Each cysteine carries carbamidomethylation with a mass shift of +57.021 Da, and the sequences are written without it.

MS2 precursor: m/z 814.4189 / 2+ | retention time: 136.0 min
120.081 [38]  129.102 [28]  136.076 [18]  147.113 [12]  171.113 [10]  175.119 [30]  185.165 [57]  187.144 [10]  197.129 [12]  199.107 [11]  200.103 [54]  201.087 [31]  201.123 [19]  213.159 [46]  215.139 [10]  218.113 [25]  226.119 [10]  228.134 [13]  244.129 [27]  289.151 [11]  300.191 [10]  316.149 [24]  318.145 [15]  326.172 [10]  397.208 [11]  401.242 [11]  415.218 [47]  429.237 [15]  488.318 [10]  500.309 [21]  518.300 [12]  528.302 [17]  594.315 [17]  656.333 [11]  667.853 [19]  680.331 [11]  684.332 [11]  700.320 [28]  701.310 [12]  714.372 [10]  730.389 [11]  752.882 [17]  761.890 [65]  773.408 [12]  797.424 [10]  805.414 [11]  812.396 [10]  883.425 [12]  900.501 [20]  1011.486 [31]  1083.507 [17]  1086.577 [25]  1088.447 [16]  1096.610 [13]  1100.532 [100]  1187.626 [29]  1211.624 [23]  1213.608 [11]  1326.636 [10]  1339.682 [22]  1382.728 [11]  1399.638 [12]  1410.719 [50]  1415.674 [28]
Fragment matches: y2 218.113, y3 289.151, y10 1100.532, y11 1213.608, y13 1415.674, b2 213.159, b3 300.191, b4 415.218, b5 528.302, b11 1211.624, b12 1339.682, b13 1410.719, y2-H2O 200.103, y2-NH3 201.087, y10-NH3 1083.507, b4-H2O 397.208, a2 185.165, a5 500.309, a13 1382.728, parent-H2O^2 805.414, internal LSD 316.149, internal DLP 326.172, internal PSRLDD 684.332
Suggested sequence: VLSDLPSRLDDQAQA
Probability correct: 0.99
Modified residues: none
Elemental formula: C68H114N20O26
Calculated monoisotopic mass: 1626.8213 Da
Error: +1.2 ppm
Matched intensity: 48%
Cleavages seen: 7 of 14
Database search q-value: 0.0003
Precursor neutral mass: 1626.823 Da
Termini: one end was not made by the enzyme
Residues the ladder does not order: V1-L2, P6-D11, Q14-A15

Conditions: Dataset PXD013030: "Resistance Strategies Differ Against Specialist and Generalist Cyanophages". Recorded for this sample: organism: Synechococcus; treatment: cyanophage infection. For digestion, trypsin was used. Acquisition: HCD on Q Exactive.